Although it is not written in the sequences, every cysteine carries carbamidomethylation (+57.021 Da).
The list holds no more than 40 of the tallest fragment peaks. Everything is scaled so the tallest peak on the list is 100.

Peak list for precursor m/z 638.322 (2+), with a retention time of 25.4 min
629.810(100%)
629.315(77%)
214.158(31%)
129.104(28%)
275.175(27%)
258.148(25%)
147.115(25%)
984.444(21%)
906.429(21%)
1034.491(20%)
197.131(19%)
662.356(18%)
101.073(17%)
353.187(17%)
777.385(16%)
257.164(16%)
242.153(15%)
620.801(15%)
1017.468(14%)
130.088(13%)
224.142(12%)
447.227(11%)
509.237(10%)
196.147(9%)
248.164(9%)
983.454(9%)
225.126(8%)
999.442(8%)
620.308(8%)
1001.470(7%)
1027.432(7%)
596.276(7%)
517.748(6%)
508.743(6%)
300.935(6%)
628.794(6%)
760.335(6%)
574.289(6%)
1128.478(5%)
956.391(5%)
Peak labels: [(101.073, "a1"), (129.104, "y1-H2O"), (130.088, "y1-NH3"), (147.115, "y1"), (214.158, "a2"), (224.142, "b2-H2O"), (225.126, "b2-NH3"), (242.153, "b2"), (257.164, "y2-H2O"), (258.148, "y2-NH3"), (275.175, "y2"), (353.187, "b3-NH3"), (447.227, "y4"), (508.743, "y9-H2O++"), (509.237, "y9-NH3++"), (517.748, "y9++"), (574.289, "y10++"), (596.276, "b5-H2O"), (629.315, "parent-H2O++"), (629.810, "parent-NH3++"), (662.356, "y6"), (777.385, "y7"), (906.429, "y8"), (983.454, "b9-H2O"), (984.444, "b9-NH3"), (1001.470, "b9"), (1017.468, "y9-NH3"), (1034.491, "y9")]
Proposed sequence: QLQEDSKGDQK
Certainty: very strong
PTMs: none | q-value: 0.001 | Observed mass: 1274.629 Da | Order taken from the database: S6-K7, G8-D9

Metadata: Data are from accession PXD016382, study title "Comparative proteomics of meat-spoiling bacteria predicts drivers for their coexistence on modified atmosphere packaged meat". Conditions of this sample: material: bacterial cells; medium: meat simulation medium; time: exponential growth phase. The protein sample was treated with trypsin for digestion. Spectra from Q Exactive HF-X, fragmentation method HCD.